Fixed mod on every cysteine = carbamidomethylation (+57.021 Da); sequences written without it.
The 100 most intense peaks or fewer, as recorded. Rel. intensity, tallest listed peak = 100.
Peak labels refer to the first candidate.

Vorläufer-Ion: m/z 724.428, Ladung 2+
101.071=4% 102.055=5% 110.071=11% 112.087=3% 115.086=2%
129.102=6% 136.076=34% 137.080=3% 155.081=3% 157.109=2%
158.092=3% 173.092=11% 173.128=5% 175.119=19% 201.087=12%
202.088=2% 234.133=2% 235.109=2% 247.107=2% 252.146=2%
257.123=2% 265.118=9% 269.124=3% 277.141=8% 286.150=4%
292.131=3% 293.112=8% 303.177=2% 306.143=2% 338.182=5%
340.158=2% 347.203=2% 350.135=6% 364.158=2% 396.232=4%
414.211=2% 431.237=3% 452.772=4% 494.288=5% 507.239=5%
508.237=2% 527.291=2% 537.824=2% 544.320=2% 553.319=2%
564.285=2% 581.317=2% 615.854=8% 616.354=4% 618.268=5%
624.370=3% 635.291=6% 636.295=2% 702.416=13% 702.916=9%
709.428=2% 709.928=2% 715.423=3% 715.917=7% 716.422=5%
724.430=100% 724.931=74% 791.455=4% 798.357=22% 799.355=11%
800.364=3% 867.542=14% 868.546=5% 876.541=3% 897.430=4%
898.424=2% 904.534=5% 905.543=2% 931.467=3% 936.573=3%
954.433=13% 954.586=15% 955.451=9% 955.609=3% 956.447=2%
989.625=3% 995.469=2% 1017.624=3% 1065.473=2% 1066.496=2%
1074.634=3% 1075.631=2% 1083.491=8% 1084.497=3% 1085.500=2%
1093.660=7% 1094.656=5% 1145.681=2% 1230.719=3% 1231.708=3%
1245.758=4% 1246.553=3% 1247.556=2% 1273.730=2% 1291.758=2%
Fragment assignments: y1 = 175.119, y2 = 303.177, y4 = 431.237, y5 = 544.320, y8 = 867.542, y11++ = 624.370, b3 = 338.182, b4 = 494.288, b5 = 581.317, b7 = 791.455, b7++ = 396.232, b8 = 904.534, b8++ = 452.772, b9 = 1017.624, b10 = 1074.634, b10++ = 537.824, b11 = 1145.681, b12 = 1273.730, y1-H2O = 157.109, y1-NH3 = 158.092, y2-NH3 = 286.150, y4-NH3 = 414.211, y5-NH3 = 527.291, y10-NH3 = 1093.660, y11-NH3 = 1230.719, y11-NH3++ = 615.854, b5-NH3 = 564.285, a2 = 173.128, a5 = 553.319, a8 = 876.541, a9 = 989.625, precursor-H2O++ = 715.423, precursor-NH3++ = 715.917, precursor++ = 724.430, int GAQ = 257.123, imm Q = 101.071, imm H = 110.071, imm R-NH3 = 112.087, y11-NH3++ 13C = 616.354, precursor-NH3++ 13C = 716.422, precursor++ 13C = 724.931, y8 13C = 868.546, b8 13C = 905.543, b10 13C = 1075.631, y10-NH3 13C = 1094.656
First choice: TVHRSPLLLGAQR, 99%
Mods: none; Share of listed intensity explained: 54%; Bonds covered: 10 of 12; Observed mass: 1446.841 Da

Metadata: Note that fragmentation was by HCD. Sample: chemically synthesised peptides.